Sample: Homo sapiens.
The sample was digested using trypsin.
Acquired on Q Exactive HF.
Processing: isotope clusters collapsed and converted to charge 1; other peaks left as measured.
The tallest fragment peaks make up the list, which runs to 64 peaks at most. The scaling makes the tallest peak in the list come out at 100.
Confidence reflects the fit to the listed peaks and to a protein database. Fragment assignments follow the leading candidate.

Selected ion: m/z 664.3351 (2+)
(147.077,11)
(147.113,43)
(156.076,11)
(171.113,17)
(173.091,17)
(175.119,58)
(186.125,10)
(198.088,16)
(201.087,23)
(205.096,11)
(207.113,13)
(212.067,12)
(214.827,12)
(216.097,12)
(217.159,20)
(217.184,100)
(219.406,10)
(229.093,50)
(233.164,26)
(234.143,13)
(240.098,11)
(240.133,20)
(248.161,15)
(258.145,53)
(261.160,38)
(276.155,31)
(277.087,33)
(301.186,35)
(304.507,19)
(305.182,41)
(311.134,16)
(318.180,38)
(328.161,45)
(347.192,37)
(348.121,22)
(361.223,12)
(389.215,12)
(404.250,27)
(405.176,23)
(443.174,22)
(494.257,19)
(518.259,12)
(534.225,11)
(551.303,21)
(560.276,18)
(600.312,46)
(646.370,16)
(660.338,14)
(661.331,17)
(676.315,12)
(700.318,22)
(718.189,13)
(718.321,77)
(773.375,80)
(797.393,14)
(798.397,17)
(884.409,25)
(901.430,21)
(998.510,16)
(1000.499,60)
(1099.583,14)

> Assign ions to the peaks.
- y1, 175.119
- y6, 676.315
- y7, 773.375
- y8, 901.430
- y9, 1000.499
- y10, 1099.583
- b2, 229.093
- b3, 328.161
- y8-NH3, 884.409
- b2-NH3, 212.067
- b3-NH3, 311.134

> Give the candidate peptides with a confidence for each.
NNVVQPVSEEGR
Est. probability: 99%

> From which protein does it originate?
Heat shock factor protein 2 (HSF2, Q03933), residues 421 to 432.

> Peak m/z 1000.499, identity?
m/z 1000.499 = y9; the last 9 residues (VQPVSEEGR), charge 1+.

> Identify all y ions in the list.
y1, y6, y7, y8, y9 and y10.